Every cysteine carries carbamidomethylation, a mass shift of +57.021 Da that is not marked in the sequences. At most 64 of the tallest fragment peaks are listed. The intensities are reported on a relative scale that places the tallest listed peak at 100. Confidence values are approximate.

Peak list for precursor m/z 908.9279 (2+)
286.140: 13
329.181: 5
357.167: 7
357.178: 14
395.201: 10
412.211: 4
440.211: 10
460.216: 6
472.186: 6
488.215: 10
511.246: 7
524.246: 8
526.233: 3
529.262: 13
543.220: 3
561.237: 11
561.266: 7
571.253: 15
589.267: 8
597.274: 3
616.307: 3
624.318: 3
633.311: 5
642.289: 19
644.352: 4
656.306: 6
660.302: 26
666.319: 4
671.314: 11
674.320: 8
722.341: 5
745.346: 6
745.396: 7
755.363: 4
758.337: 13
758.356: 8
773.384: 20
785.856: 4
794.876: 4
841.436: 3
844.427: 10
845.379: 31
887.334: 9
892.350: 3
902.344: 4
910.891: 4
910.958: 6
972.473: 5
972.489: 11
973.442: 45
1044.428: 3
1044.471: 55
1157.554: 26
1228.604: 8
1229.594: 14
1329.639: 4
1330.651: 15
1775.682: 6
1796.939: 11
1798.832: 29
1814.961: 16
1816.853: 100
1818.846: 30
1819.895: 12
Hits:
#1 VEGAMTALAQSSFEGYR [0.99]
Modifications: none | Theoretical neutral mass: 1815.8461 Da | Bonds covered: 13 of 16 | Protein match: Phosphoenolpyruvate carboxylase (ppc, Q9A871) | Position in protein: 685-701 | Protein's organism: Caulobacter vibrioides | Observed mass: 1815.841 Da | Order not shown by the fragments: V1-E2, G15-R17
Fragment ions:
p	1816.853
y9	1044.471
y8	973.442
y7	845.379
b7	660.302
y10	1157.554
b8	773.384
b7-H2O	642.289
b6-H2O	571.253
b4	357.178
b3	286.140
b10	972.489
y5	671.314
b5	488.215
y3	395.201
b9	844.427
y4	524.246
b6	589.267
y6	758.356
y11	1228.604
a8	745.396
a6	561.266
y13-NH3 2+	722.341
a4	329.181
b8-H2O	755.363
y15-H2O 2+	785.856
y15 2+	794.876
y12	1329.639

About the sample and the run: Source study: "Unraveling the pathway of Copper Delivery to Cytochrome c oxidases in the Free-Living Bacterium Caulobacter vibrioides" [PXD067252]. Sample from Caulobacter vibrioides NA1000. The sample: strain: NA1000; material: whole cells. Proteins were cut into peptides with trypsin. The peptides were measured on timsTOF Pro.